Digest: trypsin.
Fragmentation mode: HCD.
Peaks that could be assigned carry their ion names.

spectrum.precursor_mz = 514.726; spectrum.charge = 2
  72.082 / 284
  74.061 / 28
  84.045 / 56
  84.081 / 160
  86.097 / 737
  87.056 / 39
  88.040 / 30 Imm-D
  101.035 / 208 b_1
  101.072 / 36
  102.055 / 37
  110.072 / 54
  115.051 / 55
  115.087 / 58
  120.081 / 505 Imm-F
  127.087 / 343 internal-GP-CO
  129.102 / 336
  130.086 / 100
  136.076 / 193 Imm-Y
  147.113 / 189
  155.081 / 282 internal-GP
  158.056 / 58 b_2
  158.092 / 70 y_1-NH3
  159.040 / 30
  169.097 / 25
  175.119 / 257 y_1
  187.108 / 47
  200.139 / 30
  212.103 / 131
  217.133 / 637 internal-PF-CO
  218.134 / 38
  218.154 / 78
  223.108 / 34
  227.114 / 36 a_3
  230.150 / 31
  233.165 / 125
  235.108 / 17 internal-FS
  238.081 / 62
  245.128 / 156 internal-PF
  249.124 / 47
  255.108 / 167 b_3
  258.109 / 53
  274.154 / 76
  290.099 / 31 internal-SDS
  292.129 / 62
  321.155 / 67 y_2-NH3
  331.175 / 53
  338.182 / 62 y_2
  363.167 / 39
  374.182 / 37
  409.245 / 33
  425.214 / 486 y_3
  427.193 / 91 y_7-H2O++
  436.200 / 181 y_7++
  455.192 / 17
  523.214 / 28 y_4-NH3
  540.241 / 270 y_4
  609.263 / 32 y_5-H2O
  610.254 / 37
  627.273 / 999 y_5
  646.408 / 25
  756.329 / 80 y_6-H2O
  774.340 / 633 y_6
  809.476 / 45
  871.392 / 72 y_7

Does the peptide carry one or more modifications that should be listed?
Yes - carbamylation on the N-terminus.

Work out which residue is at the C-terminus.
Arginine, written R.

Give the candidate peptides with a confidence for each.
  (+43.01)-GGPFSDSYR - confident

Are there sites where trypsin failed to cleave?
The peptide contains none.

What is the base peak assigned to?
The peak at m/z 627.273 is y_5: the last 5 residues (SDSYR), charge 1+.

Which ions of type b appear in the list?
b1, b2 and b3.